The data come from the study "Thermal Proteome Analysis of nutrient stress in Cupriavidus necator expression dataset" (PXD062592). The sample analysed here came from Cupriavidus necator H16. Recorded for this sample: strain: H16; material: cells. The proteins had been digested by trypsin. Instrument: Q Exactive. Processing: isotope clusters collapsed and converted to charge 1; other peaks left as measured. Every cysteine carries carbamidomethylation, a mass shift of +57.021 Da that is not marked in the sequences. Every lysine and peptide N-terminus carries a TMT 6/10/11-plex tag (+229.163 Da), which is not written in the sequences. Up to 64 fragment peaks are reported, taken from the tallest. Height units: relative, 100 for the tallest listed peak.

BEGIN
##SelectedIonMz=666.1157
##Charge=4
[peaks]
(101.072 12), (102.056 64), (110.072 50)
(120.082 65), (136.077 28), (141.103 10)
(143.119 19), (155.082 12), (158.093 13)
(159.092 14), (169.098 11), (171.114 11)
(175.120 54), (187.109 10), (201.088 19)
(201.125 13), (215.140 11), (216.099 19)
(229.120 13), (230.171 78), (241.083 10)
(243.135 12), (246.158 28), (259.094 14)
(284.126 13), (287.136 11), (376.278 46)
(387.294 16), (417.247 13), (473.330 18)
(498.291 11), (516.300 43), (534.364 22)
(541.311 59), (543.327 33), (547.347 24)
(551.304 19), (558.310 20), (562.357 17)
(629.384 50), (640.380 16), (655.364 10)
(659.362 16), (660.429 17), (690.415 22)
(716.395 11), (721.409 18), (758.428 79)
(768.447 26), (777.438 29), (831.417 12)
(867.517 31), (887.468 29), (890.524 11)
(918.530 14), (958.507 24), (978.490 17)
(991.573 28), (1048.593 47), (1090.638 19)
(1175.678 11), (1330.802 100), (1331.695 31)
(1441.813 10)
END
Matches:
- AAGSLEEAVSQAEVVTLHVPATPR - 0.99
Mods: only the fixed ones
Molecular formula: C113[13C]4H194N31[15N]O38
Calculated mass: 2660.4336 Da
Precursor mass error: +0.0 ppm
Share of listed intensity explained: 43%
Cleavages seen: 12 of 23
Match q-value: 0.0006
Source protein: D-3-phosphoglycerate dehydrogenase (serA4, Q0K308)
Species: Cupriavidus necator
Precursor neutral mass: 2660.434 Da
Order not fixed by the main ion series: A1-S4, V9-V14, P20-P23
Assignments:
101.072: imm. Q
102.056: imm. E
110.072: imm. H
158.093: y1-NH3
175.120: y1
216.099: internal AGS
230.171: intact tag
287.136: internal SQA
498.291: b4-H2O
516.300: b4
541.311: y5
629.384: b5
640.380: y6
758.428: b6
777.438: y7
887.468: b7
890.524: y8
958.507: b8
991.573: y9
1090.638: y10